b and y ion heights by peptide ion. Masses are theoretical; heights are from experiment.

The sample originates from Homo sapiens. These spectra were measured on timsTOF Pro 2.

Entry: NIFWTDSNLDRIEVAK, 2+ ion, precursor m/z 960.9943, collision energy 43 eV
218.15	54	y2
228.13	36	b2
317.22	38	y3
375.20	68	b3
559.34	13	y5
561.28	29	b4
662.33	39	b5
715.45	100	y6
777.36	13	b6
830.47	49	y7
1144.63	12	y10
1206.54	33	b10
1360.71	64	y12
1475.73	14	b12
1604.77	12	b13
1693.85	38	y14

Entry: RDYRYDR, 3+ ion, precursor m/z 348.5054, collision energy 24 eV
290.15	82	y2
386.69	77	y5++
435.20	20	b3
453.21	100	y3
591.30	18	b4

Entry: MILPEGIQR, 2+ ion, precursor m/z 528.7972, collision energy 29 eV
245.13	25	b2
473.28	50	y4
584.31	50	b5
602.33	9	y5
699.38	100	y6
812.46	61	y7
925.55	9	y8

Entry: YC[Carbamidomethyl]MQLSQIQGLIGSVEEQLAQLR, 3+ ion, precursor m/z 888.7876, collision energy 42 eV
288.20	28	y2
324.10	33	b2
416.26	38	y3
455.14	20	b3
487.30	100	y4
583.20	21	b4
600.38	16	y5
615.33	9	y11++
671.87	21	y12++
696.28	30	b5
728.41	3	y13++
728.44	23	y6
783.32	11	b6
857.48	34	y7
877.49	24	y16++
911.38	13	b7
986.53	61	y8
1024.46	13	b8
1085.59	26	y9
1105.61	13	y20++
1152.52	9	b9
1172.63	22	y10
1209.54	14	b10
1229.65	70	y11
1322.62	12	b11
1342.73	18	y12
1435.71	3	b12
1455.82	18	y13
1492.73	10	b13
1512.84	32	y14
1579.76	13	b14
1640.90	3	y15
1678.83	13	b15

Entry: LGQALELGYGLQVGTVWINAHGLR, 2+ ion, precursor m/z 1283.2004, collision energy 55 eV
482.28	56	y4
612.34	95	b6
667.36	24	y6
725.42	51	b7
782.44	100	b8
966.53	24	y8
1065.60	24	y9
1115.61	24	b11
1223.66	24	y11
1243.67	24	b12
1599.87	24	b16

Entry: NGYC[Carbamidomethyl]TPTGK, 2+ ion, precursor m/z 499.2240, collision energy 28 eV
305.18	56	y3
335.14	61	b3
402.23	78	y4
503.28	96	y5
596.21	73	b5
663.31	100	y6
826.38	24	y7
883.40	48	y8

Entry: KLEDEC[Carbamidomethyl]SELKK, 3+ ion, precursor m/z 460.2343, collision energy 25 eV
242.19	35	b2
275.21	48	y2
302.69	48	y5++
371.23	83	b3
382.70	41	y6++
388.29	30	y3
447.22	21	y7++
486.26	100	b4
504.74	27	y8++
517.33	31	y4
569.26	22	y9++
604.37	56	y5
615.30	52	b5
616.79	31	b10++
625.80	51	y10++
764.40	38	y6
775.33	17	b6
893.44	57	y7
991.40	29	b8
1008.47	44	y8
1104.49	7	b9
1137.51	17	y9

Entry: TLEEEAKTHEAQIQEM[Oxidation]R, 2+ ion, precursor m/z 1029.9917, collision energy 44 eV
322.15	61	y2
344.18	45	b3
579.26	35	y4
673.30	20	b6
1020.48	29	y8
1039.51	100	b9
1157.54	71	y9
1258.58	20	y10
1586.76	22	y13

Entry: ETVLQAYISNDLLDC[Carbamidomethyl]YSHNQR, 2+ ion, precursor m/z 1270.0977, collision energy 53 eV
330.17	67	b3
554.28	23	y4
571.31	25	b5
641.31	42	y5
918.49	100	b8
1347.68	23	b12
1621.70	23	y13

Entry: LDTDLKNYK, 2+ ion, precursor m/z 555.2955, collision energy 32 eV
424.22	47	y3
552.31	84	y4
665.40	51	y5
686.37	20	b6
780.43	20	y6
881.47	27	y7
996.50	100	y8

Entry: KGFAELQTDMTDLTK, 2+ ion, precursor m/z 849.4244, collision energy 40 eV
361.24	100	y3
404.23	54	b4
476.27	11	y4
533.27	73	b5
577.32	12	y5
646.36	21	b6
708.36	31	y6
774.41	37	b7
823.39	56	y7
875.46	36	b8
924.43	48	y8
990.49	67	b9
1052.49	33	y9
1165.58	23	y10
1222.58	50	b11
1337.60	45	b12
1512.73	12	y13